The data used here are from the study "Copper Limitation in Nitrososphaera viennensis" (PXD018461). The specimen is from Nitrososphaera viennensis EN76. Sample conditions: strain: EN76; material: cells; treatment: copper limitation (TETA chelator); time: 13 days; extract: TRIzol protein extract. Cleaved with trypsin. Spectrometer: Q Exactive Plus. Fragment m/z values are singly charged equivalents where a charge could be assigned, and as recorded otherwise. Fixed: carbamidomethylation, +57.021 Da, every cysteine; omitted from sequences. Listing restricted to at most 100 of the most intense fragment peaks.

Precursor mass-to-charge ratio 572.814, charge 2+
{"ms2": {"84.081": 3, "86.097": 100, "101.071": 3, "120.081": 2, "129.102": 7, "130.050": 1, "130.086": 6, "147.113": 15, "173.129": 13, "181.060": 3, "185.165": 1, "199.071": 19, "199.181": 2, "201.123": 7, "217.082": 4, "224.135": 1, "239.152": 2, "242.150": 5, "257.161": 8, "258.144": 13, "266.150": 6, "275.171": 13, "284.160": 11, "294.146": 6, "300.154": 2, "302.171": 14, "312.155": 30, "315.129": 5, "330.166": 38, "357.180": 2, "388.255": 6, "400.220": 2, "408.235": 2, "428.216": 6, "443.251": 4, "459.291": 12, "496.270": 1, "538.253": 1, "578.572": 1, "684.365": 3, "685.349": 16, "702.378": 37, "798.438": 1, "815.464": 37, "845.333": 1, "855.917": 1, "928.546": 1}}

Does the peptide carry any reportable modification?
Yes, acetylation on the N-terminus.

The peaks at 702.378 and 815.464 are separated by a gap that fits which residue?
Observed 113.086, residue mass 113.084, matched to leucine or isoleucine (L/I).

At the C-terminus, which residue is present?
K (lysine).

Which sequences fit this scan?
(ac)-SSLLQDAIQK, probability 99%

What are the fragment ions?
imm K-NH3 (84.081), imm L/I (86.097), imm Q (101.071), y1-H2O (129.102), b1 (130.050), y1-NH3 (130.086), y1 (147.113), internal SL-CO (173.129), b2-H2O (199.071), internal SL (201.123), b2 (217.082), internal LQ (242.150), y2-H2O (257.161), y2-NH3 (258.144), y2 (275.171), internal DAI (300.154), a3 (302.171), b3-H2O (312.155), internal QDA (315.129), b3 (330.166), internal LQD (357.180), y3 (388.255), y7^2 (408.235), internal LQDA (428.216), b4 (443.251), y4 (459.291), y6-H2O (684.365), y6-NH3 (685.349), y6 (702.378), y7-NH3 (798.438), y7 (815.464), y8 (928.546)

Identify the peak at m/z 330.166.
That peak, m/z 330.166, is b3: the first 3 residues (SSL), charge 1+.

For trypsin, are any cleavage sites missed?
Count: 0.

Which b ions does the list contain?
b1, b2, b3 and b4.